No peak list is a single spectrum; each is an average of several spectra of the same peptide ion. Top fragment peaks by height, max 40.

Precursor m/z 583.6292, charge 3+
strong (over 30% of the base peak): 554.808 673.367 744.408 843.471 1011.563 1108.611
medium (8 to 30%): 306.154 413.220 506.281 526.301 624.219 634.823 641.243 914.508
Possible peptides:
1. WFFC[+57.0215]PPAVAFLHTR, probability 99%
Explained intensity: 96%
Bond coverage: 9 of 13
Fragment annotation: 306.154 a2, 413.220 y3, 506.281 y9++, 526.301 y4, 554.808 y10++, 634.823 y11++, 641.243 b4, 673.367 y5, 744.408 y6, 843.471 y7, 914.508 y8, 1011.563 y9, 1108.611 y10

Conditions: Biological source: Zea mays. Peptide fragmentation: CID.